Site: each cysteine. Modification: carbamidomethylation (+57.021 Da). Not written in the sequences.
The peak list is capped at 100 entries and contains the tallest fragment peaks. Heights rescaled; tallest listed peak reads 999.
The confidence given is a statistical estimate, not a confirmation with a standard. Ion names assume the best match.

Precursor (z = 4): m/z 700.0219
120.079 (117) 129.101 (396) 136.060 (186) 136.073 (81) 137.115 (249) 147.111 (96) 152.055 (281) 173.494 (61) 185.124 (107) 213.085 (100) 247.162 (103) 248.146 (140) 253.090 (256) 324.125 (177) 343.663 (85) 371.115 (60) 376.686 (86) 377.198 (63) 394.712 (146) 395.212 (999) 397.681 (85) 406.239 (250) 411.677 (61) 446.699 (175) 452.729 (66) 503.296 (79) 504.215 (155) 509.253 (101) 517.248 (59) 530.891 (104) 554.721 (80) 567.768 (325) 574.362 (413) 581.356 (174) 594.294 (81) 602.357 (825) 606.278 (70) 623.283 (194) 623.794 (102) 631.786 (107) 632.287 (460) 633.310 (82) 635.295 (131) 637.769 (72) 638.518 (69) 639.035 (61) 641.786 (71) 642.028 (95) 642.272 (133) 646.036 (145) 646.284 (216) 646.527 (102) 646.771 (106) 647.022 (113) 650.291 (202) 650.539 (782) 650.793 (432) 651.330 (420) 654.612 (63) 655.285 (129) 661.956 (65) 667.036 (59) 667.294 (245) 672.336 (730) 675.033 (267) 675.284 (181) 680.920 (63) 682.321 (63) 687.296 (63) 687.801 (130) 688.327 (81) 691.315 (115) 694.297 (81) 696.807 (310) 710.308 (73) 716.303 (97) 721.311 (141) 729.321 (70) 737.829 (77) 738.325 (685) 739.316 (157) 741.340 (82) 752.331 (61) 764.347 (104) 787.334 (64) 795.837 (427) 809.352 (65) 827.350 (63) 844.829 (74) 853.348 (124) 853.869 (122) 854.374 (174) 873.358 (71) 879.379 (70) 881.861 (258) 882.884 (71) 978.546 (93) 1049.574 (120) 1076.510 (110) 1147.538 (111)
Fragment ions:
  120.079 imm F
  136.073 imm Y
  185.124 y1
  247.162 b2-H2O
  248.146 b2-NH3
  395.212 y5++
  452.729 y6++
  509.253 b4-NH3
  517.248 y7++
  567.768 y8++
  623.283 b5-H2O
  632.287 y9++
  687.801 y10-H2O++
  696.807 y10++
  738.325 y11-H3PO4++
  795.837 y12-H3PO4++
  844.829 y12++
  853.348 y13-H3PO4++
  881.861 y14-H3PO4++
Potential peptides:
- QK(+8)FNDS(ph)EGDDT(ph)EETEDYR(+10)QFR(+10), probability 98%
PTMs: a heavy SILAC label on K2, phosphorylation on S6, phosphorylation on T11, a heavy SILAC label on R18 and a heavy SILAC label on R21
Molecular formula: C90[13C]18H159N21[15N]10O51P2
Mass error: +0.0 ppm
Explained intensity: 28%
Bond coverage: 8 of 20
Observed mass: 2796.058 Da

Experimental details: The sample comes from Homo sapiens. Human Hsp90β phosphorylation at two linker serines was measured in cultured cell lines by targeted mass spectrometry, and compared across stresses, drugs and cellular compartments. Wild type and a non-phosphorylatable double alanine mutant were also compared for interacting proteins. The instrument was Orbitrap Fusion.